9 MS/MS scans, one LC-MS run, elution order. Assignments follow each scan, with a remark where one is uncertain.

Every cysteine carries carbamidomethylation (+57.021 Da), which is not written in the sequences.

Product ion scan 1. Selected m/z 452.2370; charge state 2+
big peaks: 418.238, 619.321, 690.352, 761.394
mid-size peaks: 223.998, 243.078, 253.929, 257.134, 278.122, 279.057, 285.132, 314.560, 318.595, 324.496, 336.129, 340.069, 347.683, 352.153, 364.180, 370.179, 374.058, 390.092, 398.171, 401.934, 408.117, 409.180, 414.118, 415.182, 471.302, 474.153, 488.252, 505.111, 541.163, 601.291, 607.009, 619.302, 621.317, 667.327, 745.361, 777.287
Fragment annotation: 418.238 y(4); 619.321 y(6) +SN; 690.352 y(7) +A; 761.394 y(8) +A
ID: AAAASNATAR
Confidence: possible
Other contenders: AAAASNAATR, unlikely

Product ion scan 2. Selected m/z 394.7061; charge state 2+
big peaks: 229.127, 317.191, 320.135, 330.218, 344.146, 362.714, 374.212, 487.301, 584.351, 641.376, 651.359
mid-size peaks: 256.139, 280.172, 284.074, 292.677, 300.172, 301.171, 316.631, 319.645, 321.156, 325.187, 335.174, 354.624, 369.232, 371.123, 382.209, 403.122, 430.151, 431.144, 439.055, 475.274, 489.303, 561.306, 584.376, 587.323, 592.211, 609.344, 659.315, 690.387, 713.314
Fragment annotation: none
ID: not identified

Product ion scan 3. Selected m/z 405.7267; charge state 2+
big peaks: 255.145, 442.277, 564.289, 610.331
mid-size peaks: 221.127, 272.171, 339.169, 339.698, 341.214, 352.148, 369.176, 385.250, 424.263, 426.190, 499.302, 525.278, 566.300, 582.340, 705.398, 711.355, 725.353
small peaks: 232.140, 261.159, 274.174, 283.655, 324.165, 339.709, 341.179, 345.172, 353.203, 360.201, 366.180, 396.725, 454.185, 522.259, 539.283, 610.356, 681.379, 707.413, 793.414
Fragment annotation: none
ID: no reliable match

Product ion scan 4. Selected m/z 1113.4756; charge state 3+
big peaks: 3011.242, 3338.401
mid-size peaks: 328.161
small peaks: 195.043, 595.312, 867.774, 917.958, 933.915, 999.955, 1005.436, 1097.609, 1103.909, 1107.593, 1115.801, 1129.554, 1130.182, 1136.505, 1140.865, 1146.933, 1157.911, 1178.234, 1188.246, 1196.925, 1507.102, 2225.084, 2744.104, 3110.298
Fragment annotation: 933.915 y(15)++; 2744.104 y(24); 3011.242 y(27) +PGI; 3110.298 y(28) +V; 328.161 b(3) +NNV; 595.312 b(6) +PGI; 3338.401 precursor
ID: NNVPGIDADCGGACACATCHVYVDEAWLDK
Confidence: possible

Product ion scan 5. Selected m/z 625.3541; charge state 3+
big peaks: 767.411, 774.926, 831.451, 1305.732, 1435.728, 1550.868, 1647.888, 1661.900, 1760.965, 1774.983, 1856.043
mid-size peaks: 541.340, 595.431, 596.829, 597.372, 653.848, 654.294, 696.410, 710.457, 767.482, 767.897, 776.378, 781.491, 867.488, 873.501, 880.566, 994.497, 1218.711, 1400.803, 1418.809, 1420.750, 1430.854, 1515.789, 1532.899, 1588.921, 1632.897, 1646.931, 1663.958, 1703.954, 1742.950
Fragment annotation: none
ID: unidentified

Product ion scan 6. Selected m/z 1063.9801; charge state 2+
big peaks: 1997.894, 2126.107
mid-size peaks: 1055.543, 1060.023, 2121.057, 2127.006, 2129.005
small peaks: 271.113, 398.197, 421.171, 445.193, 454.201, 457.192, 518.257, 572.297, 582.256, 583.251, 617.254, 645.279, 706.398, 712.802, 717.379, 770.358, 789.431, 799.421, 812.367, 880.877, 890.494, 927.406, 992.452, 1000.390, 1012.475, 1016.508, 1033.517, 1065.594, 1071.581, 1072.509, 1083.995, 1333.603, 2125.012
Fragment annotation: none
ID: unassigned

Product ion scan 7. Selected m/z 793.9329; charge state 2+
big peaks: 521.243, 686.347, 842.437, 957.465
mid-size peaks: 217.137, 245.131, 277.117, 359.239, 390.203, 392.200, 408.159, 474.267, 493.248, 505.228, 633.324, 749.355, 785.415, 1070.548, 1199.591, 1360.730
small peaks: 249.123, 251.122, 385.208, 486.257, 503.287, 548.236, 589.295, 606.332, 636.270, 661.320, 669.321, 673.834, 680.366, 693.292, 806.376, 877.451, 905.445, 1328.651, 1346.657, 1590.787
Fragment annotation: none
ID: unidentified

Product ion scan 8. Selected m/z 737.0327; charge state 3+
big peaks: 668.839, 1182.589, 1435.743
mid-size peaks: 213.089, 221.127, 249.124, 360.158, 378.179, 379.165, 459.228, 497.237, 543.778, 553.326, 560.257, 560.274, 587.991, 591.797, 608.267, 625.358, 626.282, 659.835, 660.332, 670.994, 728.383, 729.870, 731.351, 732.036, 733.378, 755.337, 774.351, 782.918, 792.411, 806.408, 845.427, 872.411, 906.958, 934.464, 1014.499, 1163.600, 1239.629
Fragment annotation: none
ID: no reliable match

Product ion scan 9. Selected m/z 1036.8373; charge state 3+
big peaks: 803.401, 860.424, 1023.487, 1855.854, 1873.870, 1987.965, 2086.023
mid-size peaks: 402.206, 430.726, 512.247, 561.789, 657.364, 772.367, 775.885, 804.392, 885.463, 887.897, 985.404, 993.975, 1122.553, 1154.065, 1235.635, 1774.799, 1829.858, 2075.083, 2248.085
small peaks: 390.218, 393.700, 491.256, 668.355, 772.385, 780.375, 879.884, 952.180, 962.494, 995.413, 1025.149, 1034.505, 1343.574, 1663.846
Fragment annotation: none
ID: none found
Some peaks fit a peptide that may have been co-isolated: GSALTGGLDLNGDGDTLDTVLVYGPNTTNTR (3+, m/z 1036.51): 491.256 y(4); 772.385 b(9); 803.401 y(7); 860.424 y(8); 885.463 b(10); 1023.487 y(9); 1122.553 y(10); 1235.635 y(11); 2248.085 b(23)

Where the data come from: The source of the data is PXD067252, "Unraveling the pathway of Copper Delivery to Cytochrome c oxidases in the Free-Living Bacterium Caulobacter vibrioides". Source organism: Caulobacter vibrioides NA1000. Recorded for this sample: strain: NA1000; material: whole cells. The protein sample was treated with trypsin for digestion. MS/MS acquired on timsTOF Pro.